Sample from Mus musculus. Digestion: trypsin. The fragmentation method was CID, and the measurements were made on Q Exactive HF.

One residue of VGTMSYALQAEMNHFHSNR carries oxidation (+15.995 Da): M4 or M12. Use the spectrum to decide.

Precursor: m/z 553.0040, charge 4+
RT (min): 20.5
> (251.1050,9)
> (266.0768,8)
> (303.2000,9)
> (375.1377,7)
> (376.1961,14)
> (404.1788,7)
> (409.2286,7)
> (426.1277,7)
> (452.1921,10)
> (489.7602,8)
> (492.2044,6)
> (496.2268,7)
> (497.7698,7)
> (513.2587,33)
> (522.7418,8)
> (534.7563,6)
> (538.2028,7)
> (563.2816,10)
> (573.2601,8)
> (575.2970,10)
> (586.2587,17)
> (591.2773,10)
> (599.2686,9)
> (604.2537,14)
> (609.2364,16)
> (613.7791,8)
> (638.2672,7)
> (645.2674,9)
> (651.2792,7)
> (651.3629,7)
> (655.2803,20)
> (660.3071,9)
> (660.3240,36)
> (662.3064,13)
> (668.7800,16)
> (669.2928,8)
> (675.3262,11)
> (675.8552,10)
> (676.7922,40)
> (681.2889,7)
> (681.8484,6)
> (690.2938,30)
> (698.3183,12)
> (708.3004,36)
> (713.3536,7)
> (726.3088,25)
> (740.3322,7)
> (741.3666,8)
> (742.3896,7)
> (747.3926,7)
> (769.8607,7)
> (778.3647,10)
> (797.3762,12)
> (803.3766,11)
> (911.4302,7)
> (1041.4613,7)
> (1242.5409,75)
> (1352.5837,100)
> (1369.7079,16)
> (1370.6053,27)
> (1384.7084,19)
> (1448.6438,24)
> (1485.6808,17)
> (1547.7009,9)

M4, not M12, is consistent with b7 at 726.3088, y10 at 1242.5409 and y11 at 1370.6053. The modification sits at M4, so the peptide is VGTM(ox)SYALQAEMNHFHSNR.

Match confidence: very high
Marked peaks: 376.1961 y3, 513.2587 y4, 660.3240 y5, 797.3762 y6, 911.4302 y7, 586.2587 y9 2+, 1242.5409 y10, 1370.6053 y11, 573.2601 y14 3+, 651.2792 y16 3+, 492.2044 b5, 655.2803 b6, 726.3088 b7, 496.2268 y4-NH3, 1352.5837 y11-H2O, 676.7922 y11-H2O 2+, 591.2773 b6-CH4SO, 708.3004 b7-H2O, 1485.6808 b14-CH4SO, 698.3183 a7, 251.1050 int(SY)